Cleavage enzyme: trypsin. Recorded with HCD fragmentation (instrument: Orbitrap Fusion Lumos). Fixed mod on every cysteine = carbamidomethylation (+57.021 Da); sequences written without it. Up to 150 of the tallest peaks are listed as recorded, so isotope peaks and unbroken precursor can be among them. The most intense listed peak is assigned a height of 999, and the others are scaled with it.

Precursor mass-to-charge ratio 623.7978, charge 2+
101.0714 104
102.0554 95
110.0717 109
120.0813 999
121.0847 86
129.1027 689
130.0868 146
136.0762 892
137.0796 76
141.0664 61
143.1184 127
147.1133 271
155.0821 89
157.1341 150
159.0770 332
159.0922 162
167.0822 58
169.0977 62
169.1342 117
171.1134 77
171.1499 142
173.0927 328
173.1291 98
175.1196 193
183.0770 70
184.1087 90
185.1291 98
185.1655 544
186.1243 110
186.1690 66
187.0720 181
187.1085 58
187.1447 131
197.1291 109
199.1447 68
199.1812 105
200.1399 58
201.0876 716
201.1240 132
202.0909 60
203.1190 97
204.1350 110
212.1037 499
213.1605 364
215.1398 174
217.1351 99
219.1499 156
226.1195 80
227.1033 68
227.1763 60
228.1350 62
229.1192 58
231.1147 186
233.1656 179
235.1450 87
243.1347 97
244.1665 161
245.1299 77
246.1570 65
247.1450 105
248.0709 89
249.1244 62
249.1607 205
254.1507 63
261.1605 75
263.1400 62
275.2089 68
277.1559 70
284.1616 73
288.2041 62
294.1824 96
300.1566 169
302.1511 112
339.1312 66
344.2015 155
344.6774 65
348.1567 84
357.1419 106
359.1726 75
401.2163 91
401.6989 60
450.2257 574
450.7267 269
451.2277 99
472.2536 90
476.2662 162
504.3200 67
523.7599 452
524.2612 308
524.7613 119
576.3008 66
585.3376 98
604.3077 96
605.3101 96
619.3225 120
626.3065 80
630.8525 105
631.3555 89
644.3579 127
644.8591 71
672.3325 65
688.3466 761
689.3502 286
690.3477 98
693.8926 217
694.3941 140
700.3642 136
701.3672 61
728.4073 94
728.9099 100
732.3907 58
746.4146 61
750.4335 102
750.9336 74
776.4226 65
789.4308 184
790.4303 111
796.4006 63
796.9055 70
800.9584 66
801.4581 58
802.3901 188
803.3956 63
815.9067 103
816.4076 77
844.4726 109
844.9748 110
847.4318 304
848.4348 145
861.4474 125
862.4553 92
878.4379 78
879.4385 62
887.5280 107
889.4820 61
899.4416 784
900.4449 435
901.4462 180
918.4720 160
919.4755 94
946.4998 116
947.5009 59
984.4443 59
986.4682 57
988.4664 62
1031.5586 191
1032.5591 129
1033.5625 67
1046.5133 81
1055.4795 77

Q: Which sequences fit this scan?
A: AEFPNPDGMLR
Est. probability: 99%

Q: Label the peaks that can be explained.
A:
102.0554  imm. E
120.0813  imm. F
121.0847  imm. F 13C
173.0927  a2
175.1196  y1
183.0770  b2-18
201.0876  b2
202.0909  b2 13C
288.2041  y2
344.6774  y6^2+
348.1567  b3
359.1726  internal-FPN
401.6989  y7^2+
450.2257  y8^2+
450.7267  y8^2+ 13C
451.2277  y8^2+ 13C2
476.2662  y4
523.7599  y9^2+
524.2612  y9^2+ 13C
524.7613  y9^2+ 13C2
688.3466  y6
689.3502  y6 13C
690.3477  y6 13C2
802.3901  y7
803.3956  y7 13C
899.4416  y8
900.4449  y8 13C
901.4462  y8 13C2
1046.5133  y9

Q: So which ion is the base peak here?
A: For m/z 120.0813, the assignment is imm. F: the immonium ion of phenylalanine.

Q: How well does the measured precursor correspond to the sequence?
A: That is an error of -0.1 ppm, since the calculated m/z is 623.7979.